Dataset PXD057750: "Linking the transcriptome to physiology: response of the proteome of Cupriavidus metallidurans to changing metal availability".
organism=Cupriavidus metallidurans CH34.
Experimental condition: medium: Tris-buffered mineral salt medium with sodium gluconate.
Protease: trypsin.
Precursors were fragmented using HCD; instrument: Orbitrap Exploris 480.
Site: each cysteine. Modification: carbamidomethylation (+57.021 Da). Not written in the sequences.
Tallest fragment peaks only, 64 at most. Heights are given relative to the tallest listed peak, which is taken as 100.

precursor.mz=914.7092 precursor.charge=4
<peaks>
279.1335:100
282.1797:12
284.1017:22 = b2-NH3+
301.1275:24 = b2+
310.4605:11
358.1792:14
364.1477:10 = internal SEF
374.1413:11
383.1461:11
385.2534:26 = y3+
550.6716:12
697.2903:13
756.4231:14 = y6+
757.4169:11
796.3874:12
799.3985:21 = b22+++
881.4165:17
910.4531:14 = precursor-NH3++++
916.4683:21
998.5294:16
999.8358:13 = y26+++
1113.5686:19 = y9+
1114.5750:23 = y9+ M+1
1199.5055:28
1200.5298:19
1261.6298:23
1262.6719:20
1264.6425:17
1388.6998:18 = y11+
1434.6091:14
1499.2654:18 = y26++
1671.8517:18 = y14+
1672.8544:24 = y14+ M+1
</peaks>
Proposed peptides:
  WNAGMVSEFLGTHLSEPKPSVQFDEIEEIPLR (0.90)
Modifications: none | Monoisotopic mass: 3654.8028 Da | Mass error: +1.3 ppm | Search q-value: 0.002 | Protein's organism: Cupriavidus metallidurans